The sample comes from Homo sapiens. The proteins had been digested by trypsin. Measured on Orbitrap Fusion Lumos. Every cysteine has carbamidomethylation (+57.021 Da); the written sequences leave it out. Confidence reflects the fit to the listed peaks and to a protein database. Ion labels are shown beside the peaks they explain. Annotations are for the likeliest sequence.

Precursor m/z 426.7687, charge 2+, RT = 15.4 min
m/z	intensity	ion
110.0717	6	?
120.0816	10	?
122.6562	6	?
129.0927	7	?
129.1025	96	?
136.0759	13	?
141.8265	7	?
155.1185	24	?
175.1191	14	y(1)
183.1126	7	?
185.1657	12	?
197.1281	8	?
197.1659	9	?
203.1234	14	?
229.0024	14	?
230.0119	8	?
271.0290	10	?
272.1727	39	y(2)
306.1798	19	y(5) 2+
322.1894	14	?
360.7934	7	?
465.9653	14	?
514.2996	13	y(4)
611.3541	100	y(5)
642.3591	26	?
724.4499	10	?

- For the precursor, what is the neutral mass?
  Computed: 851.523 Da. Method: (m/z − 1.00728) × 2.

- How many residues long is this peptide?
  The peptide is 7 residues long.

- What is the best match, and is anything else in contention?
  {"KLPIEPR": "almost certain, 98%"}

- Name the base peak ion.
  The ion y(5) gives the peak at m/z 611.3541; it corresponds to the last 5 residues (PIEPR), charge 1+.

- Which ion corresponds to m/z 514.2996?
  Identity of m/z 514.2996: y(4) - the last 4 residues (IEPR), charge 1+.